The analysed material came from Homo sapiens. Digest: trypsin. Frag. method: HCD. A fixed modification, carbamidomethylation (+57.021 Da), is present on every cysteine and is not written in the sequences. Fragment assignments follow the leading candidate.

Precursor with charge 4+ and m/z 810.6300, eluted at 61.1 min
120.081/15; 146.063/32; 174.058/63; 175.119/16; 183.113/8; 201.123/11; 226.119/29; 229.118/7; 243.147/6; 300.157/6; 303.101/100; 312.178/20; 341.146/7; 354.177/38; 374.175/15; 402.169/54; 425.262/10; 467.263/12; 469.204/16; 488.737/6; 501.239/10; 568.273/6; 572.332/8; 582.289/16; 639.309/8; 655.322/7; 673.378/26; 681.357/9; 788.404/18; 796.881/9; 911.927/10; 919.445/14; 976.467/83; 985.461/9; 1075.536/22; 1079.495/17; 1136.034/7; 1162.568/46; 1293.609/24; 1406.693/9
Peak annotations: {"175.12": "y(1) +R", "312.18": "y(2) +H", "425.26": "y(3) +I", "572.33": "y(4) +F", "673.38": "y(5) +T", "788.40": "y(6) +D", "919.45": "y(7) +M", "976.47": "y(8) +G", "488.74": "y(8)^2", "1075.54": "y(9) +V", "1162.57": "y(10) +S", "1293.61": "y(11) +M", "1406.69": "y(12) +L", "796.88": "y(14)^2 +GE", "911.93": "y(16)^2 +TE", "985.46": "y(17)^2 +F", "1079.50": "y(19)^2 +GM", "1136.03": "y(20)^2 +L", "174.06": "b(1) +[Acetyl]-M", "303.10": "b(2) +E", "402.17": "b(3) +V", "501.24": "b(4) +V", "146.06": "a(1)", "374.18": "a(3)", "201.12": "internal EV-CO", "226.12": "internal PQ", "229.12": "internal EV", "300.16": "internal GEL", "341.15": "internal DPQ", "354.18": "internal PQQ", "467.26": "internal PQQL", "469.20": "internal DPQQ", "655.32": "internal PQQLGM", "120.08": "imm F"}
Sequences that fit:
#1 [Acetyl]-MEVVDPQQLGMFTEGELMSVGMDTFIHR (99%)
Modifications: acetylation on the N-terminus
Theoretical neutral mass: 3238.4807 Da
Precursor error: +3.1 ppm
Share of listed intensity explained: 94%
Bonds covered: 21 of 27
Protein's organism: Homo sapiens
Observed mass: 3238.491 Da